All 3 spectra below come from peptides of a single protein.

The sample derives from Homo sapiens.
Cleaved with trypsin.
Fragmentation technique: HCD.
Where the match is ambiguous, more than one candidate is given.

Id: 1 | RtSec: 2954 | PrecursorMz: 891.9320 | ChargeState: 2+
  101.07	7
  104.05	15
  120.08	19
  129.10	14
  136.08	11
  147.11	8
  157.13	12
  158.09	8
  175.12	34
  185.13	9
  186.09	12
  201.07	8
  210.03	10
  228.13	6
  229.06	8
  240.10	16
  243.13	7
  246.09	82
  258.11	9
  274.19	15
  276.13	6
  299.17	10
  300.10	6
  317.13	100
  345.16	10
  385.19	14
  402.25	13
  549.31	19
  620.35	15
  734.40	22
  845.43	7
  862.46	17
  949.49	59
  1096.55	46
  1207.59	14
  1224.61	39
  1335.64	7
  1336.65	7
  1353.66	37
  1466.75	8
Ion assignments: y1 +R 175.12, y2 +V 274.19, y4 +FQ 549.31, y5 +A 620.35, y6 +N 734.40, y7 +Q 862.46, y8 +S 949.49, y9 +F 1096.55, y10 +Q 1224.61, y11 +E 1353.66, y12 +L 1466.75, b2 +MN 246.09, b3 +A 317.13, y1-NH3 158.09, y7-NH3 845.43, y10-NH3 1207.59, y11-H2O 1335.64, b2-NH3 229.06, b3-NH3 300.10, internal-AL-CO 157.13, internal-AL 185.13, internal-NA 186.09, internal-QV 228.13, internal-EQ-H2O 240.10, internal-LE 243.13, internal-EQ 258.11, internal-QF 276.13, internal-NAL 299.17, immonium Q 101.07, immonium M 104.05, immonium F 120.08, y11-H2O iso1 1336.65
Rank 1: MNALEQFSQNAFQVR
Match confidence: 0.99
Lower-ranked matches: n/a

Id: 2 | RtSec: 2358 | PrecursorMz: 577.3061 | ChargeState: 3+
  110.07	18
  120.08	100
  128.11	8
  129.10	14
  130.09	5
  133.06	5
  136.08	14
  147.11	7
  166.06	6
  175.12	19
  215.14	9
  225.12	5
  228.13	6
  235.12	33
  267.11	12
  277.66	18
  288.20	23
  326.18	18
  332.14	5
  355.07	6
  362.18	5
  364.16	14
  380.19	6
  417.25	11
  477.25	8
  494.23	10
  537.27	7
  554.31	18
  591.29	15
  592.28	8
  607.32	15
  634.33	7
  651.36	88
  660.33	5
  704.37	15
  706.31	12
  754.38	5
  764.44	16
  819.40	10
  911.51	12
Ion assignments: y1 +R 175.12, y2 +I 288.20, y3 +E 417.25, y4 +H 554.31, y4²⁺ 277.66, y5 +P 651.36, y5²⁺ 326.18, y6 +L 764.44, y7 +F 911.51, b6 706.31, b7 +I 819.40, y4-NH3 537.27, y5-NH3 634.33, b3-H2O 332.14, internal-IN 228.13, internal-PH 235.12, internal-HE 267.11, internal-HEI-H2O 362.18, internal-PHE 364.16, internal-HEI 380.19, internal-PHEI 477.25, internal-PHEIN 591.29, internal-PHEINI 704.37, immonium H 110.07, immonium F 120.08
Rank 1: DPHEINIFLPHEIR
Match confidence: 0.99
Lower-ranked matches: n/a

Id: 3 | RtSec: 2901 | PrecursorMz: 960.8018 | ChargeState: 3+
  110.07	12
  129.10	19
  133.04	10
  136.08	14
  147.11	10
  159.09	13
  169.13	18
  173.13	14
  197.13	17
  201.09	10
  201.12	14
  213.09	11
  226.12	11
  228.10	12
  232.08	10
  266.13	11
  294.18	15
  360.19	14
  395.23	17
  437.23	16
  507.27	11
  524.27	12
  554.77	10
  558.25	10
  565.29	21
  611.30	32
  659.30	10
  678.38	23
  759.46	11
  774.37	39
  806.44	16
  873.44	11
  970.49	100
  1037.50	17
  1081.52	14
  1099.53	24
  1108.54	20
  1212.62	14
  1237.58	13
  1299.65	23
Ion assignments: y1 +K 147.11, y2 +F 294.18, y3 +T 395.23, y4 +E 524.27, y5 +S 611.30, y6 +Y 774.37, y7 +V 873.44, y8 +P 970.49, y9 +E 1099.53, y10 +L 1212.62, y11 +S 1299.65, b3 +WLH 437.23, b4 +Q 565.29, b5 +I 678.38, b8 +QC[Carbamidomethyl]A 1037.50, b9 +A 1108.54, b9²⁺ 554.77, b10 +E 1237.58, y1-H2O 129.10, y9-H2O 1081.52, internal-PV-CO 169.13, internal-SL-CO 173.13, internal-PV 197.13, internal-AE 201.09, internal-SL 201.12, internal-C[Carbamidomethyl]A 232.08, internal-HQ 266.13, internal-PVY 360.19, internal-HQIQ 507.27, immonium H 110.07, immonium C(cam) 133.04, immonium Y 136.08, immonium W 159.09
Rank 1: WLHQIQC[Carbamidomethyl]AAETSGVSLEPVYSETFK
Match confidence: 0.99
Lower-ranked matches: n/a

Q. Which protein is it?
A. EF-hand calcium-binding domain-containing protein 5 (EFCAB5, A4FU69).